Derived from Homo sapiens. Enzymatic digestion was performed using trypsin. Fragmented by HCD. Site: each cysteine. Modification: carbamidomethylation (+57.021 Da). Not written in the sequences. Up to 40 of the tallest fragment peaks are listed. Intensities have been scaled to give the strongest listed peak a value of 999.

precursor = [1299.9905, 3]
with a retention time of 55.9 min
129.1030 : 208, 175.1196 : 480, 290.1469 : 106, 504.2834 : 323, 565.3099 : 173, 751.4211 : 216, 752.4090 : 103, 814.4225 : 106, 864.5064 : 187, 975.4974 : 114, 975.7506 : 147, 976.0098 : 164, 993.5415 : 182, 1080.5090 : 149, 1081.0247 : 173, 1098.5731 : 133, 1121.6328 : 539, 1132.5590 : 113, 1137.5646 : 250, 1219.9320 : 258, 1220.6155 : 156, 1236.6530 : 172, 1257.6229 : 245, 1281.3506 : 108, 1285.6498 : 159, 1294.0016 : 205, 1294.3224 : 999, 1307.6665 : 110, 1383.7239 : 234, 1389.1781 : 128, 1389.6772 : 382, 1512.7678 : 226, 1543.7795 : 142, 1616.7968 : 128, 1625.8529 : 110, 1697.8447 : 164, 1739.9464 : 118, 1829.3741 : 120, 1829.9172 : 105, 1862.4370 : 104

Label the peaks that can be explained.
y1: 175.12
y2: 290.15
b4: 504.28
y4: 565.31
y6: 751.42
b6: 814.42
y7: 864.51
y17-NH3^2: 976.01
y8: 993.54
b18^2: 1080.51
y19^2: 1098.57
y9: 1121.63
y10: 1236.65
precursor-H2O^3: 1294.00
precursor-NH3^3: 1294.32
y22^2: 1307.67
y11: 1383.72
b23^2: 1389.18
b23^2 iso1: 1389.68
y12: 1512.77
y13: 1625.85
y28^2: 1697.84
b31^2: 1862.44

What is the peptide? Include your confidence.
KLFDYFNQEVFRDNNGTALLEFDKELSVFKDR, probability 0.99

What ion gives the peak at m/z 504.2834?
m/z 504.2834, ion b4, the first 4 residues (KLFD), charge 1+.